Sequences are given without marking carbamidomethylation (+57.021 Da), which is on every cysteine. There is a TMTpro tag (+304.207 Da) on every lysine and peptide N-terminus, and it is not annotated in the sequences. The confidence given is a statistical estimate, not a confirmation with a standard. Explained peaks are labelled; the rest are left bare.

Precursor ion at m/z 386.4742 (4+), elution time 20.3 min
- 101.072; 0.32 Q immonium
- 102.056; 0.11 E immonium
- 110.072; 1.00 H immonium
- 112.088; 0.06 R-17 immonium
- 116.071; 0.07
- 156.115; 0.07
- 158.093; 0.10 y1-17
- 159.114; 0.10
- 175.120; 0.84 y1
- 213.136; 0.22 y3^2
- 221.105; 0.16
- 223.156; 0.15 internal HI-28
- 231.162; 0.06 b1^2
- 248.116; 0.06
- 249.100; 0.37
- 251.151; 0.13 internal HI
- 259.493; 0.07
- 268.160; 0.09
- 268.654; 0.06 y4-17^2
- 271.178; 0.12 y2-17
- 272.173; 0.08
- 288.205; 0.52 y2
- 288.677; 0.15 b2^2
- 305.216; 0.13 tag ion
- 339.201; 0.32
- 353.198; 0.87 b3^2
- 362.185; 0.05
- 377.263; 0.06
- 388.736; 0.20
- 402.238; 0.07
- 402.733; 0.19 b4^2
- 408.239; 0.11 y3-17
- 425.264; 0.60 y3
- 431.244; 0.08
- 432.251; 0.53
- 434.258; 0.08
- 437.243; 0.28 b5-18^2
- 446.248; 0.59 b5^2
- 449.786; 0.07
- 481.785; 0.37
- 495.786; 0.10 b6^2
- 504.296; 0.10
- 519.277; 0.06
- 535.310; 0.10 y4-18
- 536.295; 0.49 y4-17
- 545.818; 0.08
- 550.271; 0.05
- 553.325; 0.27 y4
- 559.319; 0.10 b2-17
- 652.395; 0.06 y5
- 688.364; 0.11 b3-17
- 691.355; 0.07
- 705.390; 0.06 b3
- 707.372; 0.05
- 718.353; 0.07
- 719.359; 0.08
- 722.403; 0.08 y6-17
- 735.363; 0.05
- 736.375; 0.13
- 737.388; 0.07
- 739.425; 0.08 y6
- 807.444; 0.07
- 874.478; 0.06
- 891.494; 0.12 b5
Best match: RDEVSVQHIR
Reliability: very strong
Chemical formula: C59[13C]7H112N20[15N]2O20
Theoretical neutral mass: 1541.8599 Da
Explained intensity: 68%
Cleavages seen: 9 of 9
Organism: Mus musculus
Order not shown by the fragments: none

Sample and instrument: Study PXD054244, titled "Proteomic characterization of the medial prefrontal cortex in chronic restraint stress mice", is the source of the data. Biological source: Mus musculus. Sample conditions: material: medial prefrontal cortex. Proteolytic enzyme: trypsin. Instrument = Orbitrap Fusion Lumos.